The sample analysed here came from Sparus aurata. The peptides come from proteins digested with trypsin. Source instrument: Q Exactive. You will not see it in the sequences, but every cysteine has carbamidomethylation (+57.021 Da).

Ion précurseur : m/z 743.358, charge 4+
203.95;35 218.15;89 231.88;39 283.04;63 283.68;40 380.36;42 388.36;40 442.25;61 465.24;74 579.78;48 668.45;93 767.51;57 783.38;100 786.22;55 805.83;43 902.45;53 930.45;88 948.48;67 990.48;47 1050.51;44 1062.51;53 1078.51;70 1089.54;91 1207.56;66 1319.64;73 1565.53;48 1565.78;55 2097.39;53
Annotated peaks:
y2 +AK 218.15
y8 990.48
y9 +V 1089.54
y11 +TE 1319.64
y13 +VF 1565.78
y13^2 783.38
b9 1078.51
b10 +E 1207.56
b8-17 930.45
b8-18^2 465.24
Putative peptide: QVDRPGFFMEPTVFTEVEDHMFIAK
Certainty: good
Modified residues: none; Molecular formula: C136H200N32O39S2; Bond coverage: 7 of 24; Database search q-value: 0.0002; Species: Sparus aurata; Neutral mass: 2969.403 Da; Order not shown by the fragments: Q1-M9, P11-T12, V13-F14, T15-E16, E18-I23, A24-K25